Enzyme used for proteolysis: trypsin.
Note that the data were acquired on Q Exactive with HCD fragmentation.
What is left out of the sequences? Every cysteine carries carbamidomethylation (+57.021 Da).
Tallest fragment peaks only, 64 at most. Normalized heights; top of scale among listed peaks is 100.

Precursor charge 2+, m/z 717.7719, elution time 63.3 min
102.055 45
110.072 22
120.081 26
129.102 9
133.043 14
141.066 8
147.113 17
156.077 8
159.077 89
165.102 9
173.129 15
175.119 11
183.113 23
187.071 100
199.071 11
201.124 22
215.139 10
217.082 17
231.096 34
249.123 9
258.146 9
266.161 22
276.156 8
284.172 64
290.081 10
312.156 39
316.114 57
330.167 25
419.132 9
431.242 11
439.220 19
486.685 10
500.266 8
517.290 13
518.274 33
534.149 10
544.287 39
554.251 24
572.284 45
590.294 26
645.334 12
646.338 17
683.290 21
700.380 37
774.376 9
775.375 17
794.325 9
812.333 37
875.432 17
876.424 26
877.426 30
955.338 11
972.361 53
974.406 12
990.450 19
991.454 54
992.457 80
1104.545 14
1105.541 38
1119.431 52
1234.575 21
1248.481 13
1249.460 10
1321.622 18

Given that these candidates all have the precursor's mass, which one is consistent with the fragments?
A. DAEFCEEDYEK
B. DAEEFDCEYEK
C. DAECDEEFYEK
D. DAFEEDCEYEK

The answer is A, DAEFCEEDYEK.

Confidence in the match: near certain, 99%
Peak assignments: 102.06 [imm. E] | 120.08 [imm. F] | 129.10 [y(1)-H2O] | 133.04 [imm. C(cam)] | 147.11 [y(1)] | 159.08 [a(2)] | 187.07 [b(2)] | 258.15 [y(2)-H2O] | 276.16 [y(2)] | 316.11 [b(3)] | 439.22 [y(3)] | 486.69 [y(7)++] | 534.15 [int(CEED)] | 554.25 [y(4)] | 683.29 [y(5)] | 794.33 [y(6)-H2O] | 812.33 [y(6)] | 955.34 [y(7)-NH3] | 972.36 [y(7)] | 1119.43 [y(8)] | 1248.48 [y(9)]
Probable second peptide in the scan: LSEIDTEEQNVR, 2+, precursor 716.85. Ions: 175.12 [y(1)] | 201.12 [b(2)] | 330.17 [b(3)] | 645.33 [y(5)] | 774.38 [y(6)] | 990.45 [y(8)]